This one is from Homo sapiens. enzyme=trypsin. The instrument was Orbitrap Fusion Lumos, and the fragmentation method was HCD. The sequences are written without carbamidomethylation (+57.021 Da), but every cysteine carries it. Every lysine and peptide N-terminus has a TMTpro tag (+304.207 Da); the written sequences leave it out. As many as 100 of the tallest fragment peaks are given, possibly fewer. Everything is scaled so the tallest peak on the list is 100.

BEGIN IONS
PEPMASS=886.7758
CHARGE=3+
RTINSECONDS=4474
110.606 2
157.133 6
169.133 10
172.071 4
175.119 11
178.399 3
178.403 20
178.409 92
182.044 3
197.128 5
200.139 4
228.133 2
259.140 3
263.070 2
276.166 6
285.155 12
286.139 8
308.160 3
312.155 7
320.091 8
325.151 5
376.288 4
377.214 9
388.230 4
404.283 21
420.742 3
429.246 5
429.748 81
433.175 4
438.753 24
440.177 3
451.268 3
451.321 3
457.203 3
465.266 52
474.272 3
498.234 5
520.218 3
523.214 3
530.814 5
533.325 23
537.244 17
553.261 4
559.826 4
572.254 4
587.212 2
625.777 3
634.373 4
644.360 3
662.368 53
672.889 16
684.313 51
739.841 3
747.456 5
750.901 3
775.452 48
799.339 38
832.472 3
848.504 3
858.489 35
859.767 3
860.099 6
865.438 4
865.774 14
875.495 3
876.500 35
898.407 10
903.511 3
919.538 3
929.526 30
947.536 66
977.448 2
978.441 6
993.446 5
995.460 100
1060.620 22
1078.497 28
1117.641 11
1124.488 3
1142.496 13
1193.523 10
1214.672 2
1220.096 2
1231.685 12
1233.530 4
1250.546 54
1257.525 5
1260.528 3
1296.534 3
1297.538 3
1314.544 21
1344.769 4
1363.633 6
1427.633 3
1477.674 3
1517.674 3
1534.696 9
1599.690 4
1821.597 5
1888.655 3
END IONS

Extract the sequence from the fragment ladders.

At charge 3+, a precursor m/z of 886.7758 gives a neutral mass of 2657.306 Da.

y-ion ladder, read starting at the C-terminus, from H2O plus a proton (19.018):
y1 175.119: +156.101 = R
y2 276.166: +101.047 = T
y3 377.214: +101.048 = T
y4 537.244: +160.030 = C(+57.02)
y5 684.313: +147.069 = F
y6 799.339: +115.026 = D
y7 898.407: +99.068 = V
y8 995.460: +97.053 = P
y9 1142.496: +147.036 = M(+15.99)
y10 1257.525: +115.029 = D
y11 1314.544: +57.019 = G
y12 1427.633: +113.089 = L/I
MH+ - last y ion: 1230.68 = unidentified residues

For the b series, read from the N-terminus and start from a proton (1.007):
b1 404.283: +403.276 = V with the terminal +304.21
b2 533.325: +129.042 = E
b3 662.368: +129.043 = E
b4 775.452: +113.084 = L/I
b5 876.500: +101.048 = T
b6 947.536: +71.036 = A
b7 1060.620: +113.084 = L/I
b8 1117.641: +57.021 = G
b9 1231.685: +114.044 = N
b10 1344.769: +113.084 = L/I

The peptide that matches is VEELTALGNLGDM(+15.99)PVDFCTTR, with a calculated mass of 2657.300 Da. Note that the steps do not separate L from I.

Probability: 0.99
Annotated peaks:
- 175.119: y1
- 276.166: y2
- 377.214: y3
- 537.244: y4
- 684.313: y5
- 799.339: y6
- 898.407: y7
- 995.460: y8
- 498.234: y8^2
- 1142.496: y9
- 1257.525: y10
- 1314.544: y11
- 1427.633: y12
- 404.283: b1
- 533.325: b2
- 662.368: b3
- 775.452: b4
- 876.500: b5
- 947.536: b6
- 1060.620: b7
- 1117.641: b8
- 1231.685: b9
- 1344.769: b10
- 259.140: y2-NH3
- 520.218: y4-NH3
- 977.448: y8-H2O
- 978.441: y8-NH3
- 1078.497: y9-CH4SO
- 1124.488: y9-H2O
- 1193.523: y10-CH4SO
- 1250.546: y11-CH4SO
- 1296.534: y11-H2O
- 1363.633: y12-CH4SO
- 1477.674: y13-CH4SO
- 1534.696: y14-CH4SO
- 644.360: b3-H2O
- 858.489: b5-H2O
- 929.526: b6-H2O
- 376.288: a1
- 634.373: a3
- 747.456: a4
- 848.504: a5
- 919.538: a6
- 865.438: precursor-CH4SO^3
- 169.133: int PV-CO
- 172.071: int GN
- 197.128: int PV
- 200.139: int NL-CO
- 228.133: int NL
- 263.070: int DM(+15.99)
- 285.155: int LGN
- 286.139: int LGD
- 312.155: int PVD
- 320.091: int GDM(+15.99)
- 433.175: int LGDM(+15.99)
- 1297.538: y11-H2O M+1